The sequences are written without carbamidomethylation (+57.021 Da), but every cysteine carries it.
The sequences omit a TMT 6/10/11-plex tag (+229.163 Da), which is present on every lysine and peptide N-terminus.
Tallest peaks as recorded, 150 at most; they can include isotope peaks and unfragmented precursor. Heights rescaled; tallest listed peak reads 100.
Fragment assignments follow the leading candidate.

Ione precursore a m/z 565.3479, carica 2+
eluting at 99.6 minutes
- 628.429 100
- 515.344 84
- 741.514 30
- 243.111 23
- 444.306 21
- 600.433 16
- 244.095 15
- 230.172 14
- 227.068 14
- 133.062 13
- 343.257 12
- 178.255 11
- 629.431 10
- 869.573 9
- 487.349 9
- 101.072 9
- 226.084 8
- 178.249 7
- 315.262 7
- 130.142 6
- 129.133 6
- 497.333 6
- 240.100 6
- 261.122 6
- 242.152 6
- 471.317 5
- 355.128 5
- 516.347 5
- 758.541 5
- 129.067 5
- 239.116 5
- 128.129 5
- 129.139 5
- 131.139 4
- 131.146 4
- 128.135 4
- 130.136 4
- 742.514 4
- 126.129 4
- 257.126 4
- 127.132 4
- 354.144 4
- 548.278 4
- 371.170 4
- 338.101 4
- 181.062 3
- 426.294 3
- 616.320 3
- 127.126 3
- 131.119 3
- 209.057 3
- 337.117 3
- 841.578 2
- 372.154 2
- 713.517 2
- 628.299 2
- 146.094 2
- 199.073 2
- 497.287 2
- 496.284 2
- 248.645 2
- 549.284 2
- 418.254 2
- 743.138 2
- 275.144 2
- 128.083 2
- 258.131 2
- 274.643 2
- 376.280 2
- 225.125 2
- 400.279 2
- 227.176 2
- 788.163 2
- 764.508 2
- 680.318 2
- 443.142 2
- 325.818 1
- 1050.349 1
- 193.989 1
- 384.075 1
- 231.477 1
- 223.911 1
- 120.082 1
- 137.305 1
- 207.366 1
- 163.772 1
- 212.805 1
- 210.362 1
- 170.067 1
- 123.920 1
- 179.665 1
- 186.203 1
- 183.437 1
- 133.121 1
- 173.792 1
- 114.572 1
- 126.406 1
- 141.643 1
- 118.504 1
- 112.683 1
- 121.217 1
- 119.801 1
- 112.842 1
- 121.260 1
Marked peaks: {"133.06": "y1 +N", "261.12": "y2 +Q", "343.26": "b1 +L", "444.31": "b2 +T", "515.34": "b3 +A", "628.43": "b4 +I", "741.51": "b5 +L", "869.57": "b6 +Q", "243.11": "y2-H2O", "244.10": "y2-NH3", "371.17": "y3-H2O", "372.15": "y3-NH3", "426.29": "b2-H2O", "497.33": "b3-H2O", "315.26": "a1", "487.35": "a3", "600.43": "a4", "713.52": "a5", "841.58": "a6", "227.18": "int(IL)", "242.15": "int(LQ)", "257.13": "int(QQ)", "101.07": "imm Q", "230.17": "tag ion", "126.13": "reporter", "127.13": "reporter", "127.13": "reporter", "128.13": "reporter", "128.14": "reporter", "129.13": "reporter", "129.14": "reporter", "130.14": "reporter", "130.14": "reporter", "131.14": "reporter", "131.15": "reporter", "258.13": "int(QQ) iso1", "516.35": "b3 iso1", "629.43": "b4 iso1", "742.51": "b5 iso1"}
Top hit: LTAILQQN - 99%
Mods: only the fixed ones; Molecular formula: C47[13C]4H89N12[15N]O15; Calculated monoisotopic mass: 1128.6706 Da; Precursor error: +9.4 ppm; Explained intensity: 74%; Cleavages seen: 7 of 7; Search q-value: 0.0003; From protein: 4Fe-4S ferredoxin iron-sulfur binding domain protein (Dhaf_0675, B8FVV4); Residues: 189-196; Species: Desulfitobacterium hafniense; Observed mass: 1128.681 Da; Cleavage: one end was not made by the enzyme

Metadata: The specimen is from Desulfitobacterium hafniense DCB-2. Experimental condition: strain: DCB-2; material: cells; extract: OFF-Gel peptide fraction; fraction: 03. Proteolytic enzyme: trypsin. Instrument and fragmentation method: Orbitrap Fusion Lumos, HCD.